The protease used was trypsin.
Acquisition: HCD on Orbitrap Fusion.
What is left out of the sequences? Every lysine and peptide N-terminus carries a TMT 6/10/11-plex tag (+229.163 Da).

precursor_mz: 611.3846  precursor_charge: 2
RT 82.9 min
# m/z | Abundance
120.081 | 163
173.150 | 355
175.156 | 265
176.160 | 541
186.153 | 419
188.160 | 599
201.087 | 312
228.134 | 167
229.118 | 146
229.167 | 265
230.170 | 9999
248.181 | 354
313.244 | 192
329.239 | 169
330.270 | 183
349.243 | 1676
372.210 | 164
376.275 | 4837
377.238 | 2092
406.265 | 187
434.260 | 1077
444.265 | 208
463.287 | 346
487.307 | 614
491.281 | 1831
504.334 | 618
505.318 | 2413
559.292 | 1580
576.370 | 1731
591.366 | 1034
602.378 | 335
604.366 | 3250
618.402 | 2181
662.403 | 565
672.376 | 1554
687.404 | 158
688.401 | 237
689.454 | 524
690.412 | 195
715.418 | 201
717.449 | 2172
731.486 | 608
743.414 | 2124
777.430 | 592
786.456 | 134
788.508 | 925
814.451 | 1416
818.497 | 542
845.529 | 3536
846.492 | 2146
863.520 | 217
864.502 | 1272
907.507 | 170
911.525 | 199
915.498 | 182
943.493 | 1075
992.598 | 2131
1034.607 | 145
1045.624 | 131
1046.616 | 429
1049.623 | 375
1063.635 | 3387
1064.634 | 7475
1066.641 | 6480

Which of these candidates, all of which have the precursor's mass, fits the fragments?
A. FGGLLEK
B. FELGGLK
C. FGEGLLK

Candidate A. b and y ions that find a matching peak: 12 for A, 4 for B and 6 for C.

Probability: 0.99
Marked peaks: 376.275 is y1, 505.318 is y2, 618.402 is y3, 731.486 is y4, 788.508 is y5, 845.529 is y6, 377.238 is b1, 434.260 is b2, 491.281 is b3, 604.366 is b4, 717.449 is b5, 846.492 is b6, 487.307 is y2-H2O, 349.243 is a1, 406.265 is a2, 463.287 is a3, 576.370 is a4, 689.454 is a5, 818.497 is a6, 602.378 is p-H2O++, 228.134 is internal-GGL, 120.081 is Imm-F, 230.170 is whole tag
Probable co-eluting peptide: VDDLAAELDASQK, charge 3, m/z 611.67; its peaks: 444.265 is b2, 504.334 is y2, 559.292 is b3, 591.366 is y3, 662.403 is y4, 672.376 is b4, 743.414 is b5, 777.430 is y5, 814.451 is b6, 943.493 is b7